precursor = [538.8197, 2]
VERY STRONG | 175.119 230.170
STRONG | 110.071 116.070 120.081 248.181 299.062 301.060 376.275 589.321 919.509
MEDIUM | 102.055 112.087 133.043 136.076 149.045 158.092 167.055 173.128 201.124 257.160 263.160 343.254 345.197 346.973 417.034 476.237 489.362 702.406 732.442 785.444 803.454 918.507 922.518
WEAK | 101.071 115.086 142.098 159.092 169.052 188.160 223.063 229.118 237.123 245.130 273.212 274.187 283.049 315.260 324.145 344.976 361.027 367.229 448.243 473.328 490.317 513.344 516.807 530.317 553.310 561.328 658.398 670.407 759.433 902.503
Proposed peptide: (tmt)-DMLLTVR
Chance of being right: 0.99
Alternative assignments: nothing close
Mods: a TMT 6/10/11-plex tag on the N-terminus | Chemical formula: C44[13C]4H86N11[15N]O13S | Explained intensity: 37% | Backbone bonds with an ion: 6 of 6 | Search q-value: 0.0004 | Species: Bos taurus
Fragment ions: 175.12 (y1 +R); 274.19 (y2 +V); 732.44 (y6); 345.20 (b1 +(tmt)-D); 476.24 (b2 +M); 589.32 (b3 +L); 702.41 (b4 +L); 803.45 (b5 +T); 158.09 (y1-NH3); 257.16 (y2-NH3); 785.44 (b5-H2O); 448.24 (a2); 561.33 (a3); 112.09 (Imm-R-NH3); 230.17 (whole tag)

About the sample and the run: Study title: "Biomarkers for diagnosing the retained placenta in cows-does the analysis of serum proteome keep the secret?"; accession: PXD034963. Sample origin: Bos taurus. The study asked whether the serum proteome of dairy cows reveals biomarkers of retained placenta. Serum collected 12-24 h after calving from 9 cows with retained placenta and 6 with physiologic puerperium was compared by TMT-labelled LC-MS/MS, with each run holding five samples plus a pooled internal standard. Recorded for this sample: material: serum; time: 12-24 h after calving; mixed groups: retained placenta and physiologic puerperium samples plus pooled internal standard. Protein cleavage by trypsin. Which instrument? Q Exactive.